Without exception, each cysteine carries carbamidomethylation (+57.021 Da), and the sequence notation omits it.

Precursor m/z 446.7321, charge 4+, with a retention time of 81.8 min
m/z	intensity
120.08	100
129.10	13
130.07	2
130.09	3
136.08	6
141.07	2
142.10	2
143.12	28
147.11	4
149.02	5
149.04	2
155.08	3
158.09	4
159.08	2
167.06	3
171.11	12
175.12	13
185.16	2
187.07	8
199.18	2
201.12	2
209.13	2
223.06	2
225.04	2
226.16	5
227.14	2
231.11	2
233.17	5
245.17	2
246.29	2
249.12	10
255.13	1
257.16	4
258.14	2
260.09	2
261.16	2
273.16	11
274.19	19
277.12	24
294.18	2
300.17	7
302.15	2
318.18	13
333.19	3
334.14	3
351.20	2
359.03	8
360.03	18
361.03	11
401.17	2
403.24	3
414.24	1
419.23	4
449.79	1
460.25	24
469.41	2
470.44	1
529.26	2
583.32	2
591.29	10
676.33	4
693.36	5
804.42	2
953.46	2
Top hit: KPTSDFKEFLMGEVR
Confidence in the match: 99%
Next best: n/a
Elemental formula: C80H126N20O24S
Calculated monoisotopic mass: 1782.8975 Da
Precursor error: +1.0 ppm
Cleavages seen: 9 of 14
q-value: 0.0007
Neutral mass: 1782.899 Da
Order taken from the database: K1-P2, T3-S4, E8-L10, G12-E13
Interpreted peaks: 120.08: immonium F; 460.25: y4; 277.12: int. EF; 274.19: y2; 175.12: y1; 249.12: int. EF-CO; 591.29: y5; 187.07: int. GE; 233.17: int. FL-CO; 226.16: b2; 257.16: y2-NH3; 158.09: y1-NH3; 676.33: b6; 401.17: int. PTSD; 209.13: b2-NH3; 804.42: b7; 261.16: int. FL; 258.14: int. KE; 529.26: b5; 159.08: int. GE-CO; 414.24: b4

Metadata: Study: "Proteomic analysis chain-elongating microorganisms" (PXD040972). Sample conditions: organism: Clostridium kluyveri-dominated enrichment culture; material: cell pellet; medium: mineral medium. Enzyme used for proteolysis: trypsin. Run on Q Exactive, fragmented with HCD.